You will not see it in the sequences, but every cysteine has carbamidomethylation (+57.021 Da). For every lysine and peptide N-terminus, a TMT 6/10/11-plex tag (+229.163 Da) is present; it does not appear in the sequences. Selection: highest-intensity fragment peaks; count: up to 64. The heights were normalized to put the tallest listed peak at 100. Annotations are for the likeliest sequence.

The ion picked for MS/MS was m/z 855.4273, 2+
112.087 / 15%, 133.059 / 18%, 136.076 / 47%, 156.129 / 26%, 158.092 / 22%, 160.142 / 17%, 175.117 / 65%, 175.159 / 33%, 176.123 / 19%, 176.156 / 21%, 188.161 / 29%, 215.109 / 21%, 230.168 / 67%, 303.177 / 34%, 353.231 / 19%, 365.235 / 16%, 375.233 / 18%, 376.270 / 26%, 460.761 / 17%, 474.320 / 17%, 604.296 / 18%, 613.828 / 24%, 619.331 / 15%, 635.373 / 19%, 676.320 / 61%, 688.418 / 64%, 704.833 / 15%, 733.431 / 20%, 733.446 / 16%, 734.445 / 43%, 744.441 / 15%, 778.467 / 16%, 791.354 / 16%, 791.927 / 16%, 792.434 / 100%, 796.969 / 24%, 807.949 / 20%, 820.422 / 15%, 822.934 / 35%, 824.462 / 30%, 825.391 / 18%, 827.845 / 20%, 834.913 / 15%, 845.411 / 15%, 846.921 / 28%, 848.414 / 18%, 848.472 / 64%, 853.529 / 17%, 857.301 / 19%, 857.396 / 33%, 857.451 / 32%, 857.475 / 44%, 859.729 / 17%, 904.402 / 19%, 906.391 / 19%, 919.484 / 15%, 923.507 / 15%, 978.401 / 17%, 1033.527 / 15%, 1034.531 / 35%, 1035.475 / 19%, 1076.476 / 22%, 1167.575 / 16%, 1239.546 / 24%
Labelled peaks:
112.09,imm R-NH3
136.08,imm Y
158.09,y1-NH3
175.12,y1
176.12,y1 isotope
230.17,intact tag
303.18,y3
676.32,y7
733.45,b4
791.35,y8
846.92,parent-NH3++
906.39,y9
1034.53,b7
1076.48,y11
1239.55,y12
ID: LQYVADDCAAAAGR [0.99]
Mods: only the fixed ones; Monoisotopic mass: 1708.8406 Da; Explained intensity: 29%; Bonds covered: 8 of 13; Measured neutral mass: 1708.840 Da; Order taken from the database: L1-Q2, C8-A11, A12-G13

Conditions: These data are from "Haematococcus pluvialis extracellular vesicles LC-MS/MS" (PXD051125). Experimental condition: organism: Haematococcus pluvialis; material: extracellular vesicles from culture medium; treatment: high light (350 µmol/m2/s) and sodium acetate (45 mM) stress; extract: exosome protein extraction kit, tryptic peptides; method: TMT labelling, HPLC fractionation, LC-MS/MS. The digestion used trypsin.